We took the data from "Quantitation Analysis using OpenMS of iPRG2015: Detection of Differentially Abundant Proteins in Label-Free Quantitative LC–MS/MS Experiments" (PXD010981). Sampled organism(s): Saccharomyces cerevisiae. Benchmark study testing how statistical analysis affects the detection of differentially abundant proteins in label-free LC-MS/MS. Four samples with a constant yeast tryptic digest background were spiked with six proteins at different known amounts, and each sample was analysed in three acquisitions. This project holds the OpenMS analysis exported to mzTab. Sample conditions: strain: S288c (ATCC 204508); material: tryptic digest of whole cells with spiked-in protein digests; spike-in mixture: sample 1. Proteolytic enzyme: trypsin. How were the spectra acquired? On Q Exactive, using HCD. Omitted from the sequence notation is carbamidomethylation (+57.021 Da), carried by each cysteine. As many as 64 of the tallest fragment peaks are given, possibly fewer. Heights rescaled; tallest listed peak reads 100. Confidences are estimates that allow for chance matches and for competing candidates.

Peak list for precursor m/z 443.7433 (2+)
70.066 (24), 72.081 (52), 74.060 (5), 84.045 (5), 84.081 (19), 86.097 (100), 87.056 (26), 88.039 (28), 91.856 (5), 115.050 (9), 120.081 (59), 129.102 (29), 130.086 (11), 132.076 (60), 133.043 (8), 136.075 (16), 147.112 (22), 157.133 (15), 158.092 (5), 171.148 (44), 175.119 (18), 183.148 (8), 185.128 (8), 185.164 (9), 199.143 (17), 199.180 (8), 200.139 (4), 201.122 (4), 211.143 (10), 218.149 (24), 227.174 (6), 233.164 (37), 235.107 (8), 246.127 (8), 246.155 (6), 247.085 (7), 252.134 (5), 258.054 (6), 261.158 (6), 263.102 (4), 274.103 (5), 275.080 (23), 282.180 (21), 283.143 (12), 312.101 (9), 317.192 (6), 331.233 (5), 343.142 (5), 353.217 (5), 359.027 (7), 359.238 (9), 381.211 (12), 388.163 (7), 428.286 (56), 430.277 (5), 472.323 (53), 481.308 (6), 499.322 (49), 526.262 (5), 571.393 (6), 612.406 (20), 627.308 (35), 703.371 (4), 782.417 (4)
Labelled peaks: 147.112 = y1 +K; 218.149 = y2 +A; 331.233 = y3 +L; 428.286 = y4 +P; 499.322 = y5 +A; 612.406 = y6 +L; 275.080 = b2 +NC; 388.163 = b3 +L; 129.102 = y1-H2O; 130.086 = y1-NH3; 200.139 = y2-H2O; 201.122 = y2-NH3; 258.054 = b2-NH3; 87.056 = a1; 247.085 = a2; 282.180 = internal LAP; 353.217 = internal APLA; 70.066 = immonium P; 84.081 = immonium K-NH3; 86.097 = immonium L/I; 133.043 = immonium C(cam)
Sequence: NCLAPLAK
P(correct): 99%
Other possibilities: none in contention
Chemical formula: C38H67N11O11S | Theoretical neutral mass: 885.4742 Da | Bonds covered: 6 of 7 | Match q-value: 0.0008